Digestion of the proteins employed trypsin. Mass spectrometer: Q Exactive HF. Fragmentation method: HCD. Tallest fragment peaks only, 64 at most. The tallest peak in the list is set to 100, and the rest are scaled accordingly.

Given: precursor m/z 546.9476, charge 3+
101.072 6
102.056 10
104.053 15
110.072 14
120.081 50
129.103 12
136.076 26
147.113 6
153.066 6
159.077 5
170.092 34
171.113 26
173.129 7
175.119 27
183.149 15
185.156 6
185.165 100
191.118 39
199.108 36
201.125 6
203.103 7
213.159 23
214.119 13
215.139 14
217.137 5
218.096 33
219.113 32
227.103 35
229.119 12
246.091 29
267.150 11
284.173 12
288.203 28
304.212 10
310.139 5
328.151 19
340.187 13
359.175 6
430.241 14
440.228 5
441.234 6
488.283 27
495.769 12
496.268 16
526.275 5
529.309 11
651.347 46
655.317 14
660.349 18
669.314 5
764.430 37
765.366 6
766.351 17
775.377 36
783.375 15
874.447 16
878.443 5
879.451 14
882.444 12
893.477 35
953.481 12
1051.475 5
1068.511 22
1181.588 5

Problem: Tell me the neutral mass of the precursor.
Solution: 1637.821 Da; that is (m/z − 1.00728) times 3.

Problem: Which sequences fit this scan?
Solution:
  LVNMLDAVQENQHK - 0.99

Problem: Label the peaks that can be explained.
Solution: 101.072 imm. Q, 102.056 imm. E, 104.053 imm. M, 110.072 imm. H, 129.103 y1-H2O, 147.113 y1, 185.165 a2, 213.159 b2, 284.173 y2, 359.175 int(NML), 440.228 b4-H2O, 526.275 y4, 655.317 y5, 765.366 y6-H2O, 766.351 y6-NH3, 783.375 y6, 882.444 y7, 953.481 y8, 1051.475 y9-NH3, 1068.511 y9, 1181.588 y10

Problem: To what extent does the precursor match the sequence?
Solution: The mass error is +0.9 ppm, as the calculated m/z is 546.9471.